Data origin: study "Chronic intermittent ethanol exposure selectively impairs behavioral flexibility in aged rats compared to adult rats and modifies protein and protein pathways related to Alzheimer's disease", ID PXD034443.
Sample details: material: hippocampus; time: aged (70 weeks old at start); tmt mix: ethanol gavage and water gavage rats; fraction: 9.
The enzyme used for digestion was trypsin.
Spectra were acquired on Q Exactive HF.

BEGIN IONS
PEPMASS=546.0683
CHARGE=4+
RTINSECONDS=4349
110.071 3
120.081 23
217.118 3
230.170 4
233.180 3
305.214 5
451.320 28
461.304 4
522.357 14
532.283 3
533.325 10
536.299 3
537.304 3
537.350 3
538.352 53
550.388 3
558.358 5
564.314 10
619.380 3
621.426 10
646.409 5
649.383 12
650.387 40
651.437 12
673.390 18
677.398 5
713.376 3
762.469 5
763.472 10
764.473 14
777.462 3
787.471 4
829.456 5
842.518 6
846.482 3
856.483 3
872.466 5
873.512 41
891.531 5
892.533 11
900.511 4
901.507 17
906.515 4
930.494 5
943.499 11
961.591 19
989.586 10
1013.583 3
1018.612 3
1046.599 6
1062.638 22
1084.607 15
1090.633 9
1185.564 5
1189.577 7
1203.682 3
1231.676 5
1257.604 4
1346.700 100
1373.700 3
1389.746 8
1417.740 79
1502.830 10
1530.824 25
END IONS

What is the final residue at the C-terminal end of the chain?
The residue is lysine (K).

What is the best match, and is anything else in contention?
(tmtpro)-SLRPDPNFDALISK(tmtpro)
Match confidence: near certain, 99%

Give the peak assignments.
1346.700: b9, 1417.740: b10, 538.352: y2, 873.512: b5, 451.320: y1, 1530.824: b11, 120.081: imm. F, 1084.607: b7, 651.437: y3, 1502.830: y11-H2O, 1389.746: a10, 305.214: whole tag, 1231.676: b8, 1203.682: a8, 856.483: b5-NH3

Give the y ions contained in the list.
y1, y2 and y3.